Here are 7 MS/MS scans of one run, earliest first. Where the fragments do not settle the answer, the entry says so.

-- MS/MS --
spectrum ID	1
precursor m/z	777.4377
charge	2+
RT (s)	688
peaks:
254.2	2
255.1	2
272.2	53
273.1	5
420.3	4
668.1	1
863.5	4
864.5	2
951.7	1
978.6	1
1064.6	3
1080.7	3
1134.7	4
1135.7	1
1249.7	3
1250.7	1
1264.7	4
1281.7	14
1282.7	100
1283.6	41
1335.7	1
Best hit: [+304.2054]-DK[+304.2054]VESDPR
Reliability: fairly high
Monoisotopic mass: 1552.8670 Da; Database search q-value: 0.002
Fragment annotation:
254.2,y2-H2O
272.2,y2
420.3,b1
951.7,b3
1080.7,b4
1134.7,y7
1135.7,y7 13C
1264.7,b6-H2O
1282.7,b6
1283.6,b6 13C

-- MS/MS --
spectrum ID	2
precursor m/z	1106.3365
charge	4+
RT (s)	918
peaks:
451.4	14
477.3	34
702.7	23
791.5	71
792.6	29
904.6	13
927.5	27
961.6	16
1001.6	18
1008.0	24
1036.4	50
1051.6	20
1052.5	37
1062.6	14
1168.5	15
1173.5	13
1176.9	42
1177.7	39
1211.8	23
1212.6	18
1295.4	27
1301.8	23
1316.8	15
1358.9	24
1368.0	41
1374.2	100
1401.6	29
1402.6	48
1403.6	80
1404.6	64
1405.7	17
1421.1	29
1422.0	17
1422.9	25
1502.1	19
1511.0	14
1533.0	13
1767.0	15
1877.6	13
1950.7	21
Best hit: no confident match

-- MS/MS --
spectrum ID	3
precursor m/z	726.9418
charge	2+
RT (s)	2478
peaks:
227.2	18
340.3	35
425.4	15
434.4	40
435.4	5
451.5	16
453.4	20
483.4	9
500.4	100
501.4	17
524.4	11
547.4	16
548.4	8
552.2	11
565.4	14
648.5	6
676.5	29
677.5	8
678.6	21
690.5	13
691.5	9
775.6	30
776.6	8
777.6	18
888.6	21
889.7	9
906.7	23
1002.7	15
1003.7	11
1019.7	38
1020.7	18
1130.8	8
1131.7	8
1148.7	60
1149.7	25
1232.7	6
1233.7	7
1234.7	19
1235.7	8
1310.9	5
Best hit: [+304.2054]-EIEVLNK[+304.2054]
Reliability: fairly high
Monoisotopic mass: 1451.8809 Da; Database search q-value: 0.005
Fragment annotation:
434.4,b1
435.4,b1 13C
451.5,y1
547.4,b2
565.4,y2
648.5,a3
676.5,b3
677.5,b3 13C
678.6,y3
775.6,b4
776.6,b4 13C
777.6,y4
888.6,b5
906.7,y5
1002.7,b6
1003.7,b6 13C
1019.7,y6
1020.7,y6 13C

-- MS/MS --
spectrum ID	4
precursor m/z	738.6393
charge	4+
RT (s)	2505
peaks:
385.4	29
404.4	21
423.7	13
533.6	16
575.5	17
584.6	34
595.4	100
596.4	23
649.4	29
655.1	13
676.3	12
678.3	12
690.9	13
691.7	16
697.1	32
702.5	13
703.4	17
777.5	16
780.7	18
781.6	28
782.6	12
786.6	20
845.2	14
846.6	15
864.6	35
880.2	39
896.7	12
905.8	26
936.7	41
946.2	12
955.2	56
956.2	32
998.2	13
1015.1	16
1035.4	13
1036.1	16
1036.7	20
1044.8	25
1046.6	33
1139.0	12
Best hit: [+304.2054]-AQTATSPPTADRDAALNGQGEPIPLR
Reliability: fairly high
Monoisotopic mass: 2950.5415 Da; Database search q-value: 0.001
Fragment annotation:
385.4,y3
595.4,y5
596.4,y5 13C
697.1,y20 3+
777.5,b5
781.6,y7
782.6,y7 13C
846.6,b6-H2O
864.6,b6
880.2,b15 2+
936.7,b16 2+
1044.8,y20 2+
1139.0,y22 2+

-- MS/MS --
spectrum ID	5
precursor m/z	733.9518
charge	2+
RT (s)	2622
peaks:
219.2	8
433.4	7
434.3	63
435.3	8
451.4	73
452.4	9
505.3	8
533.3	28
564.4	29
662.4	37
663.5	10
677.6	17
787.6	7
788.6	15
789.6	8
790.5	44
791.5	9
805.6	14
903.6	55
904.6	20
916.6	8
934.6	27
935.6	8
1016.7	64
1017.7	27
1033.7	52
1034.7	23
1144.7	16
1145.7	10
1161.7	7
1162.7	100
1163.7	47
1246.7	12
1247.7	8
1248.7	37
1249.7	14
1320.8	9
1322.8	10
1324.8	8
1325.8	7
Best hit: [+304.2054]-EVEQLIK[+304.2054]
Reliability: fairly high
Monoisotopic mass: 1465.8966 Da; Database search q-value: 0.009
Fragment annotation:
433.4,y1-H2O
434.3,b1
435.3,b1 13C
451.4,y1
452.4,y1 13C
505.3,a2
533.3,b2
564.4,y2
662.4,b3
663.5,b3 13C
677.6,y3
787.6,y4-H2O
788.6,y4-NH3
789.6,y4-NH3 13C
790.5,b4
791.5,b4 13C
805.6,y4
903.6,b5
904.6,b5 13C
916.6,y5-H2O
934.6,y5
935.6,y5 13C
1016.7,b6
1017.7,b6 13C
1033.7,y6
1034.7,y6 13C

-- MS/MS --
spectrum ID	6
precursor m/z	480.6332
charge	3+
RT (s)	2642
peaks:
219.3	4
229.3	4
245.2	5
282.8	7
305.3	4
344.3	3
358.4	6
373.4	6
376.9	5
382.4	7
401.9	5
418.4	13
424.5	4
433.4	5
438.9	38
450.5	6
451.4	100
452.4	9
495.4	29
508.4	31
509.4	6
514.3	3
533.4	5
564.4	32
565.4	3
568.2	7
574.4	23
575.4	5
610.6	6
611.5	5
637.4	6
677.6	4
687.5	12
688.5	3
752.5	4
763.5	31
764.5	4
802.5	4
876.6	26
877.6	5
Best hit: [+304.2054]-QMLQALK[+304.2054]
Reliability: low
Competing matches: [+304.2054]-EVTELIK[+304.2054] [very low]
Different peptides fit this precursor.
Fragment annotation (best match):
382.4,y4 2+
438.9,y5 2+ or b5 2+
451.4,y1
452.4,y1 13C
495.4,b6 2+
564.4,y2 or b2
677.6,b3
763.5,y4
764.5,y4 13C
876.6,b5 or y5

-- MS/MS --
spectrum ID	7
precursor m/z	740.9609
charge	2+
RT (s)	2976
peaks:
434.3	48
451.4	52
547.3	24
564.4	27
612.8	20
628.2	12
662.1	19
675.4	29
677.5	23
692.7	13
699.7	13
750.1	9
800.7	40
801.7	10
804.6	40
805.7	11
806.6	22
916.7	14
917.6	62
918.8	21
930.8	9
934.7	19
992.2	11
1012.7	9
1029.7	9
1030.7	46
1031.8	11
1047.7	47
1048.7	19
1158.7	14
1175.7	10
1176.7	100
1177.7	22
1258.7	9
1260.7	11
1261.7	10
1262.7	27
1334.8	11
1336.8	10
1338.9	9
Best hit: [+304.2054]-ELQELLK[+304.2054]
Reliability: fairly high
Competing matches: [+304.2054]-EIQELIK[+304.2054] [very low]
Mass alone cannot separate the I and L versions.
Monoisotopic mass: 1479.9122 Da; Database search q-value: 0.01
Fragment annotation (best match):
434.3,b1
451.4,y1
547.3,b2
564.4,y2
675.4,b3
677.5,y3
804.6,b4
805.7,b4 13C
806.6,y4
916.7,y5-H2O
917.6,b5
918.8,b5 13C
934.7,y5
1012.7,b6-H2O
1029.7,y6-H2O
1030.7,b6
1031.8,b6 13C
1047.7,y6
1048.7,y6 13C

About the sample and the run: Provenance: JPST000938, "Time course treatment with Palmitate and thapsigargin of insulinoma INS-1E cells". The sample originates from Rattus rattus. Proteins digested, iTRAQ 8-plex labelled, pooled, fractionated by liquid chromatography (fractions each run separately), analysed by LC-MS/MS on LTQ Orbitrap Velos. Sample details: material: INS-1E insulinoma cells; strain: INS-1E. Proteolysis was carried out with trypsin. Acquisition: CID on LTQ Orbitrap Velos. Fragments were measured at unit resolution, so match them within 0.5 m/z.